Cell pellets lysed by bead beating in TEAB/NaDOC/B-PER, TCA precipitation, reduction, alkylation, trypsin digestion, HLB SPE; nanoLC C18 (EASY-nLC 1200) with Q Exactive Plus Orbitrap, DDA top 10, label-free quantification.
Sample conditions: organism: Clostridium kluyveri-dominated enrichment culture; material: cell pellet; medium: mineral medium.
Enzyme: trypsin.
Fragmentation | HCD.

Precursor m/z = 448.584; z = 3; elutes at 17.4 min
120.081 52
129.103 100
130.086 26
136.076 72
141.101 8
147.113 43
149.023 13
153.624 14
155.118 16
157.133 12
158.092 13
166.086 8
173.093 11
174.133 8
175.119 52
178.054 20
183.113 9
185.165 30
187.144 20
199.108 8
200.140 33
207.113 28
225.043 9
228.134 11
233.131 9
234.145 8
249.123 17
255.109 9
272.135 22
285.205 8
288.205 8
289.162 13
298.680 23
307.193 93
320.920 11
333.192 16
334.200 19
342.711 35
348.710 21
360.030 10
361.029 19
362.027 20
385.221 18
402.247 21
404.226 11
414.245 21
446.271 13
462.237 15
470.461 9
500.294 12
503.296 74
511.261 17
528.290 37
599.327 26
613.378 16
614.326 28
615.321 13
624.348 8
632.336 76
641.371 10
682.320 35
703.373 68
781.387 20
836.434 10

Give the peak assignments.
158.092: y1-17 | 175.119: y1 | 272.135: y2-17 | 285.205: b2 | 289.162: y2 | 385.221: y3-17 | 402.247: y3 | 414.245: b3 | 500.294: a4 | 503.296: y4 | 511.261: b4-17 | 528.290: b4 | 613.378: a5 | 614.326: y5-18 | 624.348: b5-17 | 632.336: y5 | 641.371: b5 | 703.373: y6

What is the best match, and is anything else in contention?
* RKENIAETLNR, very high

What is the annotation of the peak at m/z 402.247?
Assignment for m/z 402.247: y3, i.e. the last 3 residues (LNR), charge 1+.

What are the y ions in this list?
y1, y2, y3, y4, y5 and y6.

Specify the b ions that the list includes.
b2, b3, b4 and b5.